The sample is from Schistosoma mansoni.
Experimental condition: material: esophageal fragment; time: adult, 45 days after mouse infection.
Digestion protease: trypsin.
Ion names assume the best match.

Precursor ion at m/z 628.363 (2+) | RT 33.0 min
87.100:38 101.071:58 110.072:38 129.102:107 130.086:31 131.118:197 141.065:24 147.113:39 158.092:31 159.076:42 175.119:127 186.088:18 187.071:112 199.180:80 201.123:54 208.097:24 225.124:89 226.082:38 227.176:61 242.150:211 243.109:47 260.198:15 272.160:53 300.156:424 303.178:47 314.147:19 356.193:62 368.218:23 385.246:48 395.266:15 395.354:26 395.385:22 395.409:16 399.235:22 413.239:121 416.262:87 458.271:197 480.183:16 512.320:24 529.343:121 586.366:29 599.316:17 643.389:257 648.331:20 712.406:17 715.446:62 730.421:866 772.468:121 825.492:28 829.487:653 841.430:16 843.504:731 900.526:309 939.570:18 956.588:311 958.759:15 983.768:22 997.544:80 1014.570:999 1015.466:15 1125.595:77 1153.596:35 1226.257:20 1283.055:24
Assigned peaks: {"1014.570": "y10", "829.487": "y8", "900.526": "y9", "242.150": "b2", "175.119": "y1", "772.468": "y7", "529.343": "y4", "225.124": "b2-NH3", "416.262": "y3", "997.544": "y10-NH3", "199.180": "II-CO internal", "1125.595": "y11-NH3", "356.193": "b3", "715.446": "y6", "227.176": "II internal", "101.071": "imm. Q", "243.109": "QN internal", "303.178": "y2", "158.092": "y1-NH3", "512.320": "y4-NH3", "399.235": "y3-NH3", "314.147": "QNA internal", "186.088": "NA internal"}
Interpretation: IQNAGGSVIIQR
Conf.: secure
PTMs: none | Chemical formula: C53H94N18O17 | Calculated monoisotopic mass: 1254.7044 Da | Intensity explained: 45% | Backbone bonds with an ion: 9 of 11 | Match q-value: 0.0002 | Precursor neutral mass: 1254.711 Da | Residues whose order the peaks leave open: I1-Q2, S7-V8
Probably mixed in: GEILLSGKPVSR (2+, m/z 628.37): b2 187.071, b3 300.156, b4 413.239, y4 458.271, y5 586.366, y6 643.389, y7 730.421, y8 843.504, y9 956.588